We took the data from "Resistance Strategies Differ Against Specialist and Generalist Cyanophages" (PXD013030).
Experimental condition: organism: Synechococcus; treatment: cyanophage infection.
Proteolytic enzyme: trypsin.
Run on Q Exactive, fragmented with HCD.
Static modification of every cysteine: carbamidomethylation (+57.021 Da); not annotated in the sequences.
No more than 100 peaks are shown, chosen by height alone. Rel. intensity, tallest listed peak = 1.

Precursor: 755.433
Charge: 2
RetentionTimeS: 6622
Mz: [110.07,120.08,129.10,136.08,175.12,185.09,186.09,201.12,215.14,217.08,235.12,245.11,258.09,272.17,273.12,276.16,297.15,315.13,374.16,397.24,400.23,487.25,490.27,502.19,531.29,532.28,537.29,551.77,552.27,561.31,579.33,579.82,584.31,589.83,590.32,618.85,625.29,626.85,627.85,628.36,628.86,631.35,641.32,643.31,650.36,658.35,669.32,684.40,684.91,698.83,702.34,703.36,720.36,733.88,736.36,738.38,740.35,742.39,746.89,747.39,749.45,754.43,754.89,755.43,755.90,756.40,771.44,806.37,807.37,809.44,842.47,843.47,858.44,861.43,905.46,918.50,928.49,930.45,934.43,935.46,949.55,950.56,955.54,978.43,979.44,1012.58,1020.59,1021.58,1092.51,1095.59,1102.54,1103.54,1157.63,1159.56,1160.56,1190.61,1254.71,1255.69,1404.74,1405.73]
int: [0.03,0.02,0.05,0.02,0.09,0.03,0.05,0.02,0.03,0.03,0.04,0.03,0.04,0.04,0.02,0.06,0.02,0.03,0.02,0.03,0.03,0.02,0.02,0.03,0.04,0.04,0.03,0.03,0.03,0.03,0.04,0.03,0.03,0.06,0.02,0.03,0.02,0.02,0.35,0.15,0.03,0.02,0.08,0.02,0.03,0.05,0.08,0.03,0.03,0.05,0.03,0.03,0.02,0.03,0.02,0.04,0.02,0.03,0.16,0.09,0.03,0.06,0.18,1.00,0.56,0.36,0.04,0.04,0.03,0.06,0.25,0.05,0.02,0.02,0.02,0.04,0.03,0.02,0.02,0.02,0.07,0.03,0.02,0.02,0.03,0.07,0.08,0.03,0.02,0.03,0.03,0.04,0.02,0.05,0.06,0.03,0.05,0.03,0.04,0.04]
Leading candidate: AALPHASIVLHQPR, probability 99%
Chemical formula: C68H112N22O17
Matched intensity: 20%
Stretches of unproven order: S7-I8
Matched peaks: Imm-H = 110.07, y1 = 175.12, y2 = 272.17, y3 = 400.23, b5 = 490.27, y4 = 537.29, b6 = 561.31, y10++ = 579.33, y11-H2O++ = 618.85, y11++ = 627.85, y11++ iso1 = 628.36, y11++ iso2 = 628.86, y5 = 650.36, y12++ = 684.40, y12++ iso1 = 684.91, y6 = 749.45, y8 = 949.55, y8 iso1 = 950.56, y9 = 1020.59, y10 = 1157.63, y11 = 1254.71